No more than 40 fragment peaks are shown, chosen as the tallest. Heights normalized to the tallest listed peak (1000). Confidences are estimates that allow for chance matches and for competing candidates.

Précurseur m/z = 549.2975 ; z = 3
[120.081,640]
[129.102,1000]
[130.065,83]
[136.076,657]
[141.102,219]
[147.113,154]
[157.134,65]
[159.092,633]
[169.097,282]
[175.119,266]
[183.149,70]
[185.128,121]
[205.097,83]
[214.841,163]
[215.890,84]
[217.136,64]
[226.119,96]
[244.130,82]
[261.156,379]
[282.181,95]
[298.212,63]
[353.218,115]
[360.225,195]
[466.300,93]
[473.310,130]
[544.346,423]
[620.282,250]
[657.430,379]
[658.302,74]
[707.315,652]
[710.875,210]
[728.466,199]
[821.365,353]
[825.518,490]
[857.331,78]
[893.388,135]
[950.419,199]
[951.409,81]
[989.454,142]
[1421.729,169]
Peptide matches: {"VKDEEGYPAIALVNK": "99%"}
Modifications: none; Chemical formula: C74H120N18O24; Calculated monoisotopic mass: 1644.8723 Da; Mass error: -1.0 ppm; Bonds covered: 9 of 14; Order taken from the database: V1-G6
Matched peaks: 129.102 (y1-H2O) | 136.076 (imm. Y) | 147.113 (y1) | 244.130 (y2-NH3) | 261.156 (y2) | 282.181 (int(PAI)) | 298.212 (int(IAL)) | 353.218 (int(PAIA)) | 360.225 (y3) | 466.300 (int(PAIAL)) | 473.310 (y4) | 544.346 (y5) | 657.430 (y6) | 658.302 (b6) | 728.466 (y7) | 821.365 (b7) | 825.518 (y8) | 989.454 (b9)

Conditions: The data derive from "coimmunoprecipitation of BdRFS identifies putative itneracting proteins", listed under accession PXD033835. Sample origin: Brachypodium distachyon. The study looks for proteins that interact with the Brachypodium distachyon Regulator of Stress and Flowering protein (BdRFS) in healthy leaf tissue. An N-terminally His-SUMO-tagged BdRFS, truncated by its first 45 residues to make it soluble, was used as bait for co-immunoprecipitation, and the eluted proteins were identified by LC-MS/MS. Recorded for this sample: material: leaf; health: healthy; extract: co-immunoprecipitation eluate, in-gel trypsin digest. The protease used was trypsin. Note that the instrument was Q Exactive HF. Fragment m/z values are singly charged equivalents where a charge could be assigned, and as recorded otherwise.